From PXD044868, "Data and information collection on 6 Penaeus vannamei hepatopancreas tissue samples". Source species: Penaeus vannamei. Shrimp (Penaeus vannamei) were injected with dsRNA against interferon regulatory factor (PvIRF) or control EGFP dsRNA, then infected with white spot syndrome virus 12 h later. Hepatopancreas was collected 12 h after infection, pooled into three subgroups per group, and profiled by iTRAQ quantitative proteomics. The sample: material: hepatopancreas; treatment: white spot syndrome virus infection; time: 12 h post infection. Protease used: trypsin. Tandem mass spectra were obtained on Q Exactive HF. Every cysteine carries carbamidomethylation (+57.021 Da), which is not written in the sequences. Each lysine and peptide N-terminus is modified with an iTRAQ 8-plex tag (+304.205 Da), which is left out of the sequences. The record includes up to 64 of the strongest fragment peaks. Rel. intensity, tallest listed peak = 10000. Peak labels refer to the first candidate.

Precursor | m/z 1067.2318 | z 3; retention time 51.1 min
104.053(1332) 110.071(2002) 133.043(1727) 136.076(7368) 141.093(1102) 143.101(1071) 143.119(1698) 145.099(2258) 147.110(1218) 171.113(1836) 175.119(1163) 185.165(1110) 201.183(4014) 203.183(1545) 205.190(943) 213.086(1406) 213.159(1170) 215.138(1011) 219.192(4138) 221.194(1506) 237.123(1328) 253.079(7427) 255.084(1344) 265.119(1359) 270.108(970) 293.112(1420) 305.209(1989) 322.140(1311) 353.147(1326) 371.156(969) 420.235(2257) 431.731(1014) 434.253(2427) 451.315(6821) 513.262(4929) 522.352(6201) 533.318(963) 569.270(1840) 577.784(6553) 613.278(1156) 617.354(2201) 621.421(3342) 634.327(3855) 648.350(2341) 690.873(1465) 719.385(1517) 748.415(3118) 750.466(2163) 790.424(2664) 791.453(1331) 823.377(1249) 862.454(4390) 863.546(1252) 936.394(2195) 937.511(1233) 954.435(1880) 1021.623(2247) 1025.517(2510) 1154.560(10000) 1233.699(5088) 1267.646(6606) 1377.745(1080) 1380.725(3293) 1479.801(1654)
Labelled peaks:
136.076: immonium Y
143.119: int. VA-CO
171.113: int. VA
185.165: int. IV-CO
213.086: int. PD
213.159: int. IV
215.138: int. TL
265.119: int. YE-CO
270.108: int. PDG
293.112: int. YE
371.156: int. PDGT
434.253: b1
451.315: y1
522.352: y2
613.278: int. PDGTLE
617.354: y9 2+
621.421: y3
748.415: b4
750.466: y4
862.454: b5
863.546: y5
1021.623: y7
1025.517: b6
1154.560: b7
1233.699: y9
1267.646: b8
1377.745: y11
1380.725: b9
1479.801: b10
Putative peptide: ESNINYEIIVIDDGSPDGTLEVAK
Assignment confidence: 99%
Theoretical neutral mass: 3198.6757 Da; Explained intensity: 53%; Bond coverage: 16 of 23; Protein match: Dolichol-phosphate mannosyltransferase subunit 1 (C7M84_017724, A0A3R7MKT4); Taxon: Penaeus vannamei